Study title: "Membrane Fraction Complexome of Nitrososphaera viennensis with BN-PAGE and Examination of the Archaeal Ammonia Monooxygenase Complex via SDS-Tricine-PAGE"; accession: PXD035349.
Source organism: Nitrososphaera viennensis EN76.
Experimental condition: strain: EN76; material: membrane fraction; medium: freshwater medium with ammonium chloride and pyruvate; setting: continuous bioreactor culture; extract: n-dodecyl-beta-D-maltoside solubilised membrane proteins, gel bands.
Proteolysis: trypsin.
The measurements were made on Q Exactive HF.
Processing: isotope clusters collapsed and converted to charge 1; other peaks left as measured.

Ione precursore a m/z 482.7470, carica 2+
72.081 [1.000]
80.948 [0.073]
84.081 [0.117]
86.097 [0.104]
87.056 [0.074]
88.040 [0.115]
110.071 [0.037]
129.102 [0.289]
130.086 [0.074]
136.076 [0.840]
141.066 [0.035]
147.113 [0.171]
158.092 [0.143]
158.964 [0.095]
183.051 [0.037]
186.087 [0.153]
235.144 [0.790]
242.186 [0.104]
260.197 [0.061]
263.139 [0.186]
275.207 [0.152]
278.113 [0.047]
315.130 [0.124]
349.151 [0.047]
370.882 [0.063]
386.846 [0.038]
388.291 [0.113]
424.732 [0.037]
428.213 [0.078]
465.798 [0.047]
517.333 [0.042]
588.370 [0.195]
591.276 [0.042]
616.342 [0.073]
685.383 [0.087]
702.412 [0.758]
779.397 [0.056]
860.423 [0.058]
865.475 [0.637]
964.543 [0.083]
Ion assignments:
- 84.081: imm. K-NH3
- 86.097: imm. L/I
- 87.056: a1
- 129.102: y1-H2O
- 130.086: y1-NH3
- 136.076: imm. Y
- 147.113: y1
- 158.092: a2
- 186.087: b2
- 349.151: b3
- 616.342: y5
- 779.397: y6
Ranking:
#1 NAYNQLNK, 0.85
#2 NAYNQNLK, 0.05
Mods: none
Matched intensity: 29%
Bond coverage: 3 of 7
Species: Nitrososphaera viennensis
Precursor neutral mass: 963.479 Da
Order not fixed by the main ion series: N1-A2, N4-N7